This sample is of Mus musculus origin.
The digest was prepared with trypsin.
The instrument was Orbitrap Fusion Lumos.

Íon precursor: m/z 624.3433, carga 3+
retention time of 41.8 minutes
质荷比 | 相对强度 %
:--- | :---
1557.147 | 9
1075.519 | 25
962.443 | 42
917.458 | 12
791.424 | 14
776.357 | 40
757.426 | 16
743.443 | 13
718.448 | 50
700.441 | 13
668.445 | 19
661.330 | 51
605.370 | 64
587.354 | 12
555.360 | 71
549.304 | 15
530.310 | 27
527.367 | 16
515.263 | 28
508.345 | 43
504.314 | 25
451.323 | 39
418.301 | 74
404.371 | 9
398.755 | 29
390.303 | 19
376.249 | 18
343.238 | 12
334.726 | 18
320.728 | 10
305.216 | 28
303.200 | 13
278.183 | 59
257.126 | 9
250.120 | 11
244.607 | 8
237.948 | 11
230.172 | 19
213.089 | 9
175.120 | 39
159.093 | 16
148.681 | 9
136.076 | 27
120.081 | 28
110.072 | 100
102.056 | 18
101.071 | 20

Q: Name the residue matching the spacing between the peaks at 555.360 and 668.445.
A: Observed difference: 113.085. Matching residue: leucine or isoleucine (L/I). Residue mass: 113.084.

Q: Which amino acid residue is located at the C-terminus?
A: It is arginine (R).

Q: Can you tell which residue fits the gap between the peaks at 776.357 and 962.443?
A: The gap equals 186.086 and corresponds to tryptophan (W), which has a residue mass of 186.079.

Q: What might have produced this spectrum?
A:
- [TMTpro]-IHLQLWDTAGQER, very strong, 99%

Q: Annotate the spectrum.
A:
mz,ion
175.120,y1
661.330,y6
776.357,y7
962.443,y8
1075.519,y9
418.301,b1
555.360,b2
278.183,b2 2+
668.445,b3
334.726,b3 2+
398.755,b4 2+
390.303,a1
527.367,a2
257.126,int AGQ
101.071,imm Q
102.056,imm E
110.072,imm H
159.093,imm W
305.216,intact tag

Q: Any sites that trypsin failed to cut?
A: Zero.

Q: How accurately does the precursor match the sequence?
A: Compared with the calculated m/z (624.3413), the error amounts to +3.1 ppm.

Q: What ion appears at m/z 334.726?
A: The peak at m/z 334.726 belongs to b3 2+, i.e. the first 3 residues (IHL), charge 2+.

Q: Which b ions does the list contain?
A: b1, b2, b3 and b4.